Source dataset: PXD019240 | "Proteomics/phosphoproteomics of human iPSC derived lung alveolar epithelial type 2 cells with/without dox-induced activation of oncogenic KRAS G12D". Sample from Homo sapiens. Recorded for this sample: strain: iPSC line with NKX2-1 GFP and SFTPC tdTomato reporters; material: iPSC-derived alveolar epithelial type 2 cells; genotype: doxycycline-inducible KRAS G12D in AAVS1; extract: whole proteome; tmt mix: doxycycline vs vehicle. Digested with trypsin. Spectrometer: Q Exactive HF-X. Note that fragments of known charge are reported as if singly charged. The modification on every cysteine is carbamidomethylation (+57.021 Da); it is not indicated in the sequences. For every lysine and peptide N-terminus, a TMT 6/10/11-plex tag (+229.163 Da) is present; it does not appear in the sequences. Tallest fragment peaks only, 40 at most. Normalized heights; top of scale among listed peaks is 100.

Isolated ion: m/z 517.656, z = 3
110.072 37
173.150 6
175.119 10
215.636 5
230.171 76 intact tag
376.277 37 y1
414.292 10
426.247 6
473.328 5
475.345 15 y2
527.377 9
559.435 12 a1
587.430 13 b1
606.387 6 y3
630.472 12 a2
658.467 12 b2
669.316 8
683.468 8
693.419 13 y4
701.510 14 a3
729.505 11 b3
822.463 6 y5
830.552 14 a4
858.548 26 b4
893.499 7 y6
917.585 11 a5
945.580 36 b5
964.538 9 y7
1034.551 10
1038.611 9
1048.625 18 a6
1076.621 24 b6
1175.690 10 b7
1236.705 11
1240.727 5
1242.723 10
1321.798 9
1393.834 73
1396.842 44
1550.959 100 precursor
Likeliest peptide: KAAESMVK, very high, 99%
Modifications: only the fixed ones | Calculated mass: 1549.9470 Da | Backbone bonds with an ion: 7 of 7 | Source protein: Zinc finger protein 638 (ZNF638, Q14966) | Precursor neutral mass: 1549.946 Da